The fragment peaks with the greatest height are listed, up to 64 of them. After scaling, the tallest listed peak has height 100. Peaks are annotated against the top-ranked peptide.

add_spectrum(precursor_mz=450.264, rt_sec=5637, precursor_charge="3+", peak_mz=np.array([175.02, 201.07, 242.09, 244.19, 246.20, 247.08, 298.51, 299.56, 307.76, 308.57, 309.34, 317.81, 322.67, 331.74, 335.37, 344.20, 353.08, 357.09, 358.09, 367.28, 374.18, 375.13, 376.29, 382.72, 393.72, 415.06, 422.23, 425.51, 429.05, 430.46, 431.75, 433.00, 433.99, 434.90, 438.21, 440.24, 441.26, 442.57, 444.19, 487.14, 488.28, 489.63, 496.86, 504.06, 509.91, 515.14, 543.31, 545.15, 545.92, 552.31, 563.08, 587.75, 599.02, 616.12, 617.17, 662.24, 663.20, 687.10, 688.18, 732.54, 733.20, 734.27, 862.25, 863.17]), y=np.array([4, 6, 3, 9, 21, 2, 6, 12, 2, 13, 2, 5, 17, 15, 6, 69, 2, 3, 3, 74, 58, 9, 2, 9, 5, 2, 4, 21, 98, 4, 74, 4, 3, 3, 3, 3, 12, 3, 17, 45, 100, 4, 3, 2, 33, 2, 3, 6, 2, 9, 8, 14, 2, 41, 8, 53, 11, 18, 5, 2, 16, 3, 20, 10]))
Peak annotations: 175.02: y1 +R, 246.20: y2 +A, 374.18: y3 +Q, 487.14: y4 +L, 244.19: y4^2+, 616.12: y5 +E, 308.57: y5^2+, 687.10: y6 +A, 344.20: y6^2+, 393.72: y7^2+ +V, 563.08: b3 +(+229.16)-VFS, 662.24: b4 +V, 331.74: b4^2+, 733.20: b5 +A, 367.28: b5^2+, 862.25: b6 +E, 431.75: b6^2+, 488.28: b7^2+ +L, 552.31: b8^2+ +Q, 587.75: b9^2+ +A, 299.56: y5-18^2+, 545.15: b3-18, 444.19: precursor-18^3+, 375.13: y3 isotope, 617.17: y5 isotope, 663.20: b4 isotope, 688.18: y6 isotope, 734.27: b5 isotope, 863.17: b6 isotope
Call: (+229.16)-VFSVAELQAR, probability 99%
Chemical formula: C58[13C]4H102N15[15N]O17 | Calculated mass: 1347.7713 Da | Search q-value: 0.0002 | Neutral mass: 1347.770 Da

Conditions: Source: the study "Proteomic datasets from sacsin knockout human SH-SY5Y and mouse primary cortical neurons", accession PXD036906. Sample species: Mus musculus. The protease here was trypsin. Fragmentation technique: CID. Expect fragment mass errors of up to 0.5 m/z.